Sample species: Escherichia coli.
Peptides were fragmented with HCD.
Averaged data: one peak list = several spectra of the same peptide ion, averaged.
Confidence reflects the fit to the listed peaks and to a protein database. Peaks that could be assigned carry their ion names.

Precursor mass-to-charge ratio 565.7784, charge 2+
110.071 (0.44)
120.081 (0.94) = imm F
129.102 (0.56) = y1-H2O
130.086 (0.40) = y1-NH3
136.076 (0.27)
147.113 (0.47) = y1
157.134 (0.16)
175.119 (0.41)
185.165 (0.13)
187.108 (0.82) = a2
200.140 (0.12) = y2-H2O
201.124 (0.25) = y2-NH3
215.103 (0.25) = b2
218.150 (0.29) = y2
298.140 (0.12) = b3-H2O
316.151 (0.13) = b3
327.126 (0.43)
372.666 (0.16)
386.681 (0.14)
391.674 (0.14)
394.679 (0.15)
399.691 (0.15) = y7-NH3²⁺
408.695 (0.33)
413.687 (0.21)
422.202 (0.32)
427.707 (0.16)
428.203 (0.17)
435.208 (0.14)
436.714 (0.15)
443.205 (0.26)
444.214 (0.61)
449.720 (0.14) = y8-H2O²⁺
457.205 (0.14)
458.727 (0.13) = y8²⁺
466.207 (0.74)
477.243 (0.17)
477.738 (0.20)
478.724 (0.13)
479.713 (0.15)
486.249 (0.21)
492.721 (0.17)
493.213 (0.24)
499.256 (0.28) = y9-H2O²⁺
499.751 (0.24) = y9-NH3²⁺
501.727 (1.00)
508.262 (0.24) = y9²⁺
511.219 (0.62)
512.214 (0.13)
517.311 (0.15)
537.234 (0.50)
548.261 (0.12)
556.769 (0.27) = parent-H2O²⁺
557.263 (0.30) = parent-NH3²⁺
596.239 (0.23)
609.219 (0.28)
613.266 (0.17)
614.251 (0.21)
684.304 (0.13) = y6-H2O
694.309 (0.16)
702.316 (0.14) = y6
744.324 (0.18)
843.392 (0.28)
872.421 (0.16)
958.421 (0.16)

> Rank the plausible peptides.
DVTIADLFAK with a potassium ion in place of a proton (+37.956 Da); the site is not settled
How sure: 0.99

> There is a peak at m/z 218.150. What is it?
The peak at m/z 218.150 is the ion y2, which here means the last 2 residues (AK), charge 1+.